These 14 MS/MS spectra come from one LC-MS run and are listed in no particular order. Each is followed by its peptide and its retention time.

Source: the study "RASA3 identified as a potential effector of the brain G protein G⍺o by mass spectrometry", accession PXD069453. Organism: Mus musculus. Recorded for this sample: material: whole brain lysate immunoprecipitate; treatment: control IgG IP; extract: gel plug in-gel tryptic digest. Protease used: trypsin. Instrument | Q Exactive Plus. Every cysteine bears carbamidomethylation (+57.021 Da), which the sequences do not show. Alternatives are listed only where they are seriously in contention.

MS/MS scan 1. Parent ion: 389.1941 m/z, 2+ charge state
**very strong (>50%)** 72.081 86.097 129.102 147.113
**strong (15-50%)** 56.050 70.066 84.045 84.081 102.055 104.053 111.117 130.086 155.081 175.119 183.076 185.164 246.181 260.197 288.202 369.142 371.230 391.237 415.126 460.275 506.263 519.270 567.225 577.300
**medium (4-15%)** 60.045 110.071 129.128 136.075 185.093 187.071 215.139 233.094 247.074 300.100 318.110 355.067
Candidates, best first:
* EAADMLK, 90%
* EGMDVVK, 5%
Peak identities (first sequence): imm. E-H2O = 84.045, imm. K-NH3 = 84.081, imm. L/I = 86.097, a1 = 102.055, imm. M = 104.053, y1-H2O = 129.102, y1-NH3 = 130.086, y1 = 147.113, b2-H2O = 183.076, y2 = 260.197, internal ADM = 318.110, b4-H2O = 369.142, y3 = 391.237, y4 = 506.263, y5 = 577.300
Retention time: 46.0 min

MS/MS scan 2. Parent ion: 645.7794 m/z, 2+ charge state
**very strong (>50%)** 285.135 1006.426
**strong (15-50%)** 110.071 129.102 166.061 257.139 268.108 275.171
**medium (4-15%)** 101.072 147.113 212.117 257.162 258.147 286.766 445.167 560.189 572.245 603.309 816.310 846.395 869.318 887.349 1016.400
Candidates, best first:
* FHCDQQAEQK, 99%
Peak identities: imm. Q = 101.072, imm. H = 110.071, y1-H2O = 129.102, y1 = 147.113, a2 = 257.139, y2-H2O = 257.162, y2-NH3 = 258.147, y2 = 275.171, b2 = 285.135, b3 = 445.167, b4 = 560.189, y9(2+) = 572.245, y5 = 603.309, b6 = 816.310, y7 = 846.395, b7 = 887.349, y8 = 1006.426, b8 = 1016.400
Retention time: 23.4 min

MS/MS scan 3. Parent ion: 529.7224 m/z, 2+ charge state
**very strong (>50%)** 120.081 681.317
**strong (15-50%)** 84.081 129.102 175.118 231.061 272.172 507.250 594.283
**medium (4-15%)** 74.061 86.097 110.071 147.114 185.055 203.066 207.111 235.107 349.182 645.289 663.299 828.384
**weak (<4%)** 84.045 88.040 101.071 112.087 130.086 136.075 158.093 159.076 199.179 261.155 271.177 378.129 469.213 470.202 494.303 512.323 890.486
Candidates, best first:
* DDFSSGTSSR, 99%
Peak identities: imm. T = 74.061, a1 = 88.040, imm. R-NH3 = 112.087, imm. F = 120.081, y1-NH3 = 158.093, internal GT = 159.076, y1 = 175.118, a2 = 203.066, internal FS-CO = 207.111, b2 = 231.061, internal FS = 235.107, y3 = 349.182, b3 = 378.129, y5 = 507.250, y6 = 594.283, y7-H2O = 663.299, y7 = 681.317, y8 = 828.384
Retention time: 33.4 min

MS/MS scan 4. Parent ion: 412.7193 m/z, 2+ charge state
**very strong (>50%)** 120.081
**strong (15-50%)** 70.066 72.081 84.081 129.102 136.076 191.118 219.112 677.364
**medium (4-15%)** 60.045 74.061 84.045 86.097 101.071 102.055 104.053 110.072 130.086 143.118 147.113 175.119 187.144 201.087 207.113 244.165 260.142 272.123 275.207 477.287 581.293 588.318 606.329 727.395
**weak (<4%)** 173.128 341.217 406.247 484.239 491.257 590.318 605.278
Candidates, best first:
* FAEAMKK, 99%
Peak identities: imm. E-H2O = 84.045, imm. K-NH3 = 84.081, imm. E = 102.055, imm. M = 104.053, imm. F = 120.081, y1-H2O = 129.102, y1-NH3 = 130.086, y1 = 147.113, a2 = 191.118, internal AE = 201.087, b2 = 219.112, internal MK = 260.142, internal AEA = 272.123, y2 = 275.207, y3 = 406.247, y4 = 477.287, y5-H2O = 588.318, y5 = 606.329, y6 = 677.364
Retention time: 31.5 min

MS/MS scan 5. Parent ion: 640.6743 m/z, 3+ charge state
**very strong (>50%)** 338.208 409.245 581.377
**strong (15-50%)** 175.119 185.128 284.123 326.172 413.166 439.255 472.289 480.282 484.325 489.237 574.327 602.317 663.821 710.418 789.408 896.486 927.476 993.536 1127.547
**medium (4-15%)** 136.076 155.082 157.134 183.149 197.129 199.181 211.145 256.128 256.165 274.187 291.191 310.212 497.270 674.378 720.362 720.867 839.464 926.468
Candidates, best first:
* LPVEYPLDPGEEPPIVR, 99%
Peak identities: imm. Y = 136.076, internal PG = 155.082, y1 = 175.119, a2 = 183.149, internal PV = 197.129, b2 = 211.145, y2 = 274.187, internal PGE = 284.123, y5(2+) = 291.191, b3 = 310.212, internal PVE = 326.172, internal PGEE = 413.166, b4 = 439.255, y4 = 484.325, internal PVEY = 489.237, y9(2+) = 497.270, a5 = 574.327, y5 = 581.377, b5 = 602.317, y6 = 710.418, y7 = 839.464, y8 = 896.486, b8 = 927.476, y9 = 993.536
Retention time: 133.7 min

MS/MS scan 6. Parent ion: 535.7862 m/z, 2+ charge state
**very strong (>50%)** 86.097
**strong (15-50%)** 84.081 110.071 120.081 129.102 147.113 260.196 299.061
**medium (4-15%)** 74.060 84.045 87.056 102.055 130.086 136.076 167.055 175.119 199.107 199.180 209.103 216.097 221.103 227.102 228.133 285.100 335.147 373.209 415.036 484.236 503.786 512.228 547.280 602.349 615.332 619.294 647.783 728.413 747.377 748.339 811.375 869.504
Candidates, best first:
* HM[+15.9949]NLLADLK, 99%
Peak identities: imm. K-NH3 = 84.081, imm. L/I = 86.097, imm. N = 87.056, imm. H = 110.071, y1-H2O = 129.102, y1-NH3 = 130.086, y1 = 147.113, b2-CH4SO = 221.103, internal NL = 228.133, y2 = 260.196, b2 = 285.100, b3-CH4SO = 335.147, a4 = 484.236, precursor-CH4SO(2+) = 503.786, b4 = 512.228, b7-CH4SO = 747.377, b7 = 811.375, y8-CH4SO = 869.504
Retention time: 81.6 min

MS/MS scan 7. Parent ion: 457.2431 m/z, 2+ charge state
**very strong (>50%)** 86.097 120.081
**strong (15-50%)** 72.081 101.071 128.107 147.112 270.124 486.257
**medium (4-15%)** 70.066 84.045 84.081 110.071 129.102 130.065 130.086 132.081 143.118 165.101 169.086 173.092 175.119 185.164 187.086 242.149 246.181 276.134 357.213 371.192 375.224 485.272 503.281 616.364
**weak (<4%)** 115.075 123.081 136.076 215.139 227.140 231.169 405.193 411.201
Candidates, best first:
* [-17.0265]-QWLQEVK, 99%
Peak identities: imm. V = 72.081, a1 = 84.045, imm. K-NH3 = 84.081, imm. L/I = 86.097, imm. Q = 101.071, y1-H2O = 129.102, y1-NH3 = 130.086, y1 = 147.112, internal LQ = 242.149, y2 = 246.181, a2 = 270.124, y3-H2O = 357.213, internal LQE = 371.192, y3 = 375.224, b3 = 411.201, y4-H2O = 485.272, y4-NH3 = 486.257, y4 = 503.281, y5 = 616.364
Retention time: 113.7 min

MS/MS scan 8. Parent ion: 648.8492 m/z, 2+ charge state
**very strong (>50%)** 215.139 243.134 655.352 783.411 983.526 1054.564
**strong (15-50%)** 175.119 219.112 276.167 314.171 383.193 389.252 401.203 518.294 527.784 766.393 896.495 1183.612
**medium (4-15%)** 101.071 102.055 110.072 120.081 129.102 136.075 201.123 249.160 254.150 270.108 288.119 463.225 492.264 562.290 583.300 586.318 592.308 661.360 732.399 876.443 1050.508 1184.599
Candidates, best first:
* IEASLQHEITR, 99%
Peak identities: imm. Q = 101.071, imm. E = 102.055, imm. H = 110.072, y1 = 175.119, internal SL = 201.123, a2 = 215.139, b2 = 243.134, internal EAS-H2O = 270.108, y2 = 276.167, internal EAS = 288.119, b3 = 314.171, b4-H2O = 383.193, y3 = 389.252, b4 = 401.203, y8(2+) = 492.264, y4 = 518.294, y9(2+) = 527.784, y10-H2O(2+) = 583.300, y10(2+) = 592.308, y5 = 655.352, y6 = 783.411, y7 = 896.495, y8 = 983.526, y9 = 1054.564, y10 = 1183.612
Retention time: 62.9 min

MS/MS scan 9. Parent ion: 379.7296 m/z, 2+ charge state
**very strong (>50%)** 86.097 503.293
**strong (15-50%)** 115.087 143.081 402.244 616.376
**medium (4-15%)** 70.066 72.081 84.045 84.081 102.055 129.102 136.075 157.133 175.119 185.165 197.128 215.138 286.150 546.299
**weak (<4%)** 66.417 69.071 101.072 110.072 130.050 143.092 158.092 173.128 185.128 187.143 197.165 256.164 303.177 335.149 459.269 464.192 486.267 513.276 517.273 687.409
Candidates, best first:
* AAITVQR, 99%
Peak identities: imm. V = 72.081, imm. Q-NH3 = 84.045, imm. L/I = 86.097, imm. Q = 101.072, a2 = 115.087, b2 = 143.081, internal AI-CO = 157.133, y1-NH3 = 158.092, y1 = 175.119, internal AI = 185.128, internal IT-CO = 187.143, internal IT-H2O = 197.128, internal IT = 215.138, b3 = 256.164, y2-NH3 = 286.150, y2 = 303.177, y3 = 402.244, y4-NH3 = 486.267, y4 = 503.293, y5 = 616.376, y6 = 687.409
Retention time: 39.1 min

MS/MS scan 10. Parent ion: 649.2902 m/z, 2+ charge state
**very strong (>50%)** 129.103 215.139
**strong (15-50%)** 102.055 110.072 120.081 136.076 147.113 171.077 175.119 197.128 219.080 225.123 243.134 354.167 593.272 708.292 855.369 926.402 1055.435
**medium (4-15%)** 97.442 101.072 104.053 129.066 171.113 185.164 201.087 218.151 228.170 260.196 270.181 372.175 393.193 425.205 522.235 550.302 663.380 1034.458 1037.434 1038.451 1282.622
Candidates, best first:
* EIEAFDAESMR, 99%
Peak identities: a1 = 102.055, imm. M = 104.053, imm. F = 120.081, y1 = 175.119, internal EA = 201.087, a2 = 215.139, internal SM = 219.080, b2-H2O = 225.123, b2 = 243.134, b3-H2O = 354.167, b3 = 372.175, y3 = 393.193, b4-H2O = 425.205, y4 = 522.235, y5 = 593.272, y6 = 708.292, y7 = 855.369, y8 = 926.402, y9-H2O = 1037.434, y9 = 1055.435
Retention time: 91.2 min

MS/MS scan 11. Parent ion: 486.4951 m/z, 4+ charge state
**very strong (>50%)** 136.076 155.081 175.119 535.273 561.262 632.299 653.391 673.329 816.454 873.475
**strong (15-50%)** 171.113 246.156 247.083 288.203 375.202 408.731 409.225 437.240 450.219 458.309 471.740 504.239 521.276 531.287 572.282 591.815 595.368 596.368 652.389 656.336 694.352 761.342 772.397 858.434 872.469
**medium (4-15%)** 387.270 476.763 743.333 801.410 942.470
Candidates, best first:
* RRQEEEAAVLEAGEEAR, 99%
Peak identities: y1 = 175.119, y2 = 246.156, y3 = 375.202, b7(2+) = 450.219, y4 = 504.239, b9(2+) = 535.273, y5 = 561.262, b10(2+) = 591.815, y6 = 632.299, b11(2+) = 656.336, y7-H2O = 743.333, y7 = 761.342
Retention time: 64.5 min

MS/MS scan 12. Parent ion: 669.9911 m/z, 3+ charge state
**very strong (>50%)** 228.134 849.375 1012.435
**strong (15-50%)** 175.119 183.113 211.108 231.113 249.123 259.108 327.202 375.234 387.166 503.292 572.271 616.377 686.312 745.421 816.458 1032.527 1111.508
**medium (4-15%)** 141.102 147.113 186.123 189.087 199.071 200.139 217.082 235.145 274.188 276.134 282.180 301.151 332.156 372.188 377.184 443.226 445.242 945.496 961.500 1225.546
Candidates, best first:
* EFQADKEQSEAELQTVR, 99%
Peak identities: y1 = 175.119, a2 = 249.123, b2-H2O = 259.108, y2 = 274.188, y3 = 375.234, a3 = 377.184, b3-H2O = 387.166, internal QADK = 443.226, y4 = 503.292, y5 = 616.377, y6 = 745.421, y7 = 816.458, y8 = 945.496, y9 = 1032.527
Retention time: 70.9 min

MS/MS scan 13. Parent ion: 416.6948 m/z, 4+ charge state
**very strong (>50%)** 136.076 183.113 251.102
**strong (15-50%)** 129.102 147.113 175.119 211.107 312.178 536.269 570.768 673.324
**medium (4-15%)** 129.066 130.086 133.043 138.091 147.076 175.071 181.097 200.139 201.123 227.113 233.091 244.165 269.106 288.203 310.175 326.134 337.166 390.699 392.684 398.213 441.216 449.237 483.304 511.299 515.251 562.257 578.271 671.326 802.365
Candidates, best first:
* EVDYQNLEHSHHR, 99%
Peak identities: imm. Y = 136.076, y1 = 175.119, a2 = 201.123, b2-H2O = 211.107, y2 = 312.178, b3-H2O = 326.134, y5(2+) = 337.166, y6-H2O(2+) = 392.684, y3 = 449.237, y8(2+) = 515.251, y4 = 536.269, y9-NH3(2+) = 570.768, y5 = 673.324, y6 = 802.365
Retention time: 43.5 min

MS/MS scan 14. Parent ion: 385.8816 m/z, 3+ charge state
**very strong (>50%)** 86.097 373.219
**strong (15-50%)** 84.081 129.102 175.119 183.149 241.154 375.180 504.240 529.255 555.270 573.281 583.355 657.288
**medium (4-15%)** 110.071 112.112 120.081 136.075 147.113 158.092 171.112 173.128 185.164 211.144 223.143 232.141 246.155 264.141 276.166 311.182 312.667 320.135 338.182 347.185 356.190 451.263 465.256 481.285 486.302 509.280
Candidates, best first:
* RM[+15.9949]APTPIPTR, 99%
Peak identities: imm. L/I = 86.097, y1-NH3 = 158.092, y1 = 175.119, internal PI-CO = 183.149, internal PI = 211.144, y2 = 276.166, b3-CH4SO = 311.182, a3 = 347.185, y3-NH3 = 356.190, y3 = 373.219, b3 = 375.180, y4 = 486.302, b5-CH4SO = 509.280, b5-H2O = 555.270, b5 = 573.281, y5 = 583.355
Retention time: 44.4 min